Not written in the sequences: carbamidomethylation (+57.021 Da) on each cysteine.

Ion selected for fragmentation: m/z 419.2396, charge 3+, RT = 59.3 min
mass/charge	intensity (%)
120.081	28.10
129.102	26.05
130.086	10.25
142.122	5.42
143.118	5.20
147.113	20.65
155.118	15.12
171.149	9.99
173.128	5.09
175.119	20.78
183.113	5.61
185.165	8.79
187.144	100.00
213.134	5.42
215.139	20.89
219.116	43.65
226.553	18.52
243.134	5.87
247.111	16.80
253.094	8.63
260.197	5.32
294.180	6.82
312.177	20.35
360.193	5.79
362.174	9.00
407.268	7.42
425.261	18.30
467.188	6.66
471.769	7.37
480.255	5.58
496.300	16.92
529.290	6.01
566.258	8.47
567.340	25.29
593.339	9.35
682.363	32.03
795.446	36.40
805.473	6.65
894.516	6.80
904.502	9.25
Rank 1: VVDHDVIAFIK (98%)
Modified residues: none | Monoisotopic mass: 1254.6972 Da | Error: -0.2 ppm | Share of listed intensity explained: 22% | Cleavages seen: 7 of 10 | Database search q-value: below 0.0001 | Protein match: Adenylosuccinate lyase (Ferpe_1988, H9UEU3) | Location: 65-75 | Precursor neutral mass: 1254.697 Da | Specificity: one end was not made by the enzyme
Explained peaks: 147.113: y1 +K, 260.197: y2 +I, 407.268: y3 +F, 805.473: y7, 471.769: y8++ +H, 529.290: y9++ +D, 566.258: b5, 129.102: y1-H2O, 130.086: y1-NH3, 171.149: a2, 120.081: imm F

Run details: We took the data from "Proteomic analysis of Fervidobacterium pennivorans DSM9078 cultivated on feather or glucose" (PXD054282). Species sampled: Fervidobacterium pennivorans DSM 9078. Proteins were cut into peptides with trypsin. Instrument = Orbitrap Exploris 480.